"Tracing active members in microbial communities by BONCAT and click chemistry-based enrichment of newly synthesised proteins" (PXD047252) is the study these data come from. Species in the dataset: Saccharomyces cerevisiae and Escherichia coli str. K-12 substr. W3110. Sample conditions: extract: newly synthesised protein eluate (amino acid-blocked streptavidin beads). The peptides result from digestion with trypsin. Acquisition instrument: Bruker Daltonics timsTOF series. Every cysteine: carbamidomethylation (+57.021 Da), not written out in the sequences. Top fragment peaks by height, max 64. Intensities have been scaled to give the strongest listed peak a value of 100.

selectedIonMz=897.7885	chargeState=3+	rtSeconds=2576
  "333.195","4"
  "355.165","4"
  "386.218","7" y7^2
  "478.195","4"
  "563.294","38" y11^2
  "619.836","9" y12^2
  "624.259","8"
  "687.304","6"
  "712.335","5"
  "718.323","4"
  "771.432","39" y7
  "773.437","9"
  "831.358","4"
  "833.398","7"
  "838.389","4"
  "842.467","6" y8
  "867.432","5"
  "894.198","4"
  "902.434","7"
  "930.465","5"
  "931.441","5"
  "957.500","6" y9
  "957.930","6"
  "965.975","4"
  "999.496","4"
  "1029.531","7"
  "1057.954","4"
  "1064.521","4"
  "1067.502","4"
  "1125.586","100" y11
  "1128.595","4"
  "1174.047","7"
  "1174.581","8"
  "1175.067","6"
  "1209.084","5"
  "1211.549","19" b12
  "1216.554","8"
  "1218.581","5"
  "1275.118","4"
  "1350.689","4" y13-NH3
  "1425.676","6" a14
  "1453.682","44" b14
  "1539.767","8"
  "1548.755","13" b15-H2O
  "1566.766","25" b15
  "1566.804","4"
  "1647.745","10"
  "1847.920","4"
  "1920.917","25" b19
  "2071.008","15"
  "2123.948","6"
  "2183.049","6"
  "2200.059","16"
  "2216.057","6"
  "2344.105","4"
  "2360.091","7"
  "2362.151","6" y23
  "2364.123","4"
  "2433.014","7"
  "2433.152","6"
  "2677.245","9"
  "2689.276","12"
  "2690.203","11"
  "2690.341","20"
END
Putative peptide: SELGISDDHSGIIELPADAPIGTDIR
Reliability: 90%
Chemical formula: C115H187N31O43
Theoretical neutral mass: 2690.3399 Da
Mass error: +1.4 ppm
Intensity explained: 52%
Cleavages seen: 7 of 25
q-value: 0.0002
Taxon: Escherichia coli
Order taken from the database: S1-L3, G4-I12, I13-E14, P16-A17, P20-R26